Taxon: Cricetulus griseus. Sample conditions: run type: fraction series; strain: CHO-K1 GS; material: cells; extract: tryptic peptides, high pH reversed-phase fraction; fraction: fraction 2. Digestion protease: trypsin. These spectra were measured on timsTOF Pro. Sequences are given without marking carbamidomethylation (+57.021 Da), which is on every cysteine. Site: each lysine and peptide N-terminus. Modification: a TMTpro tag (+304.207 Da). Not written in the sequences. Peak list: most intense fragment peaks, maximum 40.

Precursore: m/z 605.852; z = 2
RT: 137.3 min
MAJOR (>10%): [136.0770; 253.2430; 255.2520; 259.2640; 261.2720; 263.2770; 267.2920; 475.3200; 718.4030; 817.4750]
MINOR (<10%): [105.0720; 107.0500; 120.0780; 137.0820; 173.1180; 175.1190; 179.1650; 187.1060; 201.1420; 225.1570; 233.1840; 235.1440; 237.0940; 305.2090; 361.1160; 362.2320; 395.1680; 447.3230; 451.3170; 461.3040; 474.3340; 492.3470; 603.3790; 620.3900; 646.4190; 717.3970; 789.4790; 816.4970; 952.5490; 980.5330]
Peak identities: b1 362.23 | b2 475.32 | b3 603.38 | b4 718.40 | b5 817.48 | b6 980.53 | a2 447.32 | a5 789.48 | immonium Y 136.08 | immonium Y M+1 137.08
Best candidate: GIQDVYVL - 95%
Modifications: only the fixed ones
Formula: C50[13C]7H92N10[15N]2O16
Cleavages seen: 6 of 7
Observed mass: 1209.689 Da
Termini: one end was not made by the enzyme
Residues the ladder does not order: V7-L8